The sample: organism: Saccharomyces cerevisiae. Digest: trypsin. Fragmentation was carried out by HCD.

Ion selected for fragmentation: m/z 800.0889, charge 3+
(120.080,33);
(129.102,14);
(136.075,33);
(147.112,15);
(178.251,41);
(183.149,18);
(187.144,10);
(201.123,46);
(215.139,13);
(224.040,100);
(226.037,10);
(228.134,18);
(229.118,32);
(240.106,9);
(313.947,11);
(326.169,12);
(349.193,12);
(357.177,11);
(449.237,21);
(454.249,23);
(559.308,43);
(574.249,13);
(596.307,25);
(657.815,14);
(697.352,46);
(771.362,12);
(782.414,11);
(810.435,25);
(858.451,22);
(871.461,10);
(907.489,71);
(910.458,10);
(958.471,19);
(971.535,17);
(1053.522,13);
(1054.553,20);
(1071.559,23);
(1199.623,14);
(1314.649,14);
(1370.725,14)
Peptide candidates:
- TAGYHVDLTIQDLLDAIPDISK: 90%
PTMs: none
Molecular formula: C107H172N26O36
Monoisotopic mass: 2397.2428 Da
Backbone bonds with an ion: 8 of 21
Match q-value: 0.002
Peak assignments:
129.10 → y1-H2O+
136.08 → Y immonium
147.11 → y1+
326.17 → IPD internal
357.18 → IQD internal
559.31 → y5+
657.82 → b12++
858.45 → y8+
958.47 → b9+
971.54 → y9+
1053.52 → b10-H2O+
1071.56 → b10+
1199.62 → b11+
1314.65 → b12+